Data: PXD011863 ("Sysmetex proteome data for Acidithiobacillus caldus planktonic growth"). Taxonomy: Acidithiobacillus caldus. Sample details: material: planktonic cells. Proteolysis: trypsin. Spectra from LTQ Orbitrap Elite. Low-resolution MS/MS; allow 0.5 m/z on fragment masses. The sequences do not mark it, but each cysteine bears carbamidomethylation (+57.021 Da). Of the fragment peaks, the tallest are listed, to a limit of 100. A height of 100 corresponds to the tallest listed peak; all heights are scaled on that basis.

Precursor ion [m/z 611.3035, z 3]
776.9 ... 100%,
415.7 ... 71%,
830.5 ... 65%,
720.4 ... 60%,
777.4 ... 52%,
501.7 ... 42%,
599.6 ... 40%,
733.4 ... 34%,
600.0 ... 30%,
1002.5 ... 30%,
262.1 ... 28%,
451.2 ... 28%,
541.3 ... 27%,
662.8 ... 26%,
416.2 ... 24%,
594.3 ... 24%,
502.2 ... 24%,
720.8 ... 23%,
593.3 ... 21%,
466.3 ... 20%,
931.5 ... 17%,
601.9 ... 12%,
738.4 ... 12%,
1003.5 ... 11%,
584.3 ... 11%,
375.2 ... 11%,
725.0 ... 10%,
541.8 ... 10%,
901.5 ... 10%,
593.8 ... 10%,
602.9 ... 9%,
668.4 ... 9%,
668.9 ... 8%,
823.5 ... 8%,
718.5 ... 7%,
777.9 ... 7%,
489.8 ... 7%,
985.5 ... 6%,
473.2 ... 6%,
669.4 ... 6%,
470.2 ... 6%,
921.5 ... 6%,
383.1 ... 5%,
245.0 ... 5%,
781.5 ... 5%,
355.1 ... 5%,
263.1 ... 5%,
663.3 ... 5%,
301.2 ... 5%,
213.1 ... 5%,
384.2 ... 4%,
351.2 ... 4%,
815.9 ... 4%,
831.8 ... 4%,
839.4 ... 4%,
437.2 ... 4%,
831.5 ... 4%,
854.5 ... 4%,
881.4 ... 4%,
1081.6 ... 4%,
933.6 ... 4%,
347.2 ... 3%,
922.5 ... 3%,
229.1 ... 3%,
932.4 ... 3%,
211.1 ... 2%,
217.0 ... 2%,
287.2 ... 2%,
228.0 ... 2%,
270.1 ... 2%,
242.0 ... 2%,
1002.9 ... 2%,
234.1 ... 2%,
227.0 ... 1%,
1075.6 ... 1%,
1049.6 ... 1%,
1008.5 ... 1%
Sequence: FNIDENPATPPQYGIR
Estimated probability: 90%
Competing matches: none found
Modified residues: none | Chemical formula: C82H122N22O26 | Monoisotopic mass: 1830.8901 Da | Precursor error: -0.8 ppm | Bond coverage: 5 of 15 | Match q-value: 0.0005 | Protein's organism: Acidithiobacillus caldus | Precursor neutral mass: 1830.889 Da
Ion assignments: 733.4 y(6); 830.5 y(7); 931.5 y(8); 466.3 y(8)(2+); 262.1 b(2); 375.2 b(3); 901.5 b(8); 451.2 b(8)(2+); 720.4 y(13)-18(2+); 776.9 y(14)-18(2+); 473.2 b(4)-17; 347.2 a(3); 415.7 y(7)(2+) or b(7)(2+); 501.7 y(9)(2+) or b(9)(2+); 541.3 b(10)-18(2+) or y(10)-18(2+); 662.8 b(12)(2+) or y(12)-18(2+); 1002.5 b(9) or y(9); 831.5 y(7)+i; 932.4 y(8)+i